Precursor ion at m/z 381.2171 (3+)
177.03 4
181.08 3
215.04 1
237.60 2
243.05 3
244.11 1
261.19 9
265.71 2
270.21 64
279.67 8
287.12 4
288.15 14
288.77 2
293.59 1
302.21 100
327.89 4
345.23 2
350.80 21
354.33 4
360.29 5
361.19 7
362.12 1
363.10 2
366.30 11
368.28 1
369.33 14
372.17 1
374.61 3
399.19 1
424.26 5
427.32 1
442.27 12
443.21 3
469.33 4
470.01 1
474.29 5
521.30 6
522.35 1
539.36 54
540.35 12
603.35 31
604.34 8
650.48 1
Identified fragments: y4 = 442.27 | y5 +P = 539.36 | y5(2+) = 270.21 | y8(2+) +RLE = 469.33 | b2 +(+57.02)-FR = 361.19 | b2(2+) = 181.08 | b3 +L = 474.29 | b4 +E = 603.35 | b4(2+) = 302.21 | b5(2+) +P = 350.80 | y4-H2O = 424.26 | y5-H2O = 521.30 | y5-H2O(2+) = 261.19 | a1 = 177.03 | b2 iso1 = 362.12 | y4 iso1 = 443.21 | y5-H2O iso1 = 522.35 | y5 iso1 = 540.35 | b4 iso1 = 604.34
Assignment: (+57.02)-FRLEPPTPK [0.85]
Elemental formula: C53H84N14O14 | Precursor mass error: +0.3 ppm | Bonds covered: 5 of 8 | Stretches of unproven order: P6-K9

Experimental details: Material from Mus musculus was analysed. Sample details: strain: Neuro2A; material: cells; extract: FLAG immunoprecipitate. The proteins underwent trypsin digestion. Measured on LTQ Orbitrap. Fragment masses are of low resolution, good to about 0.5 m/z.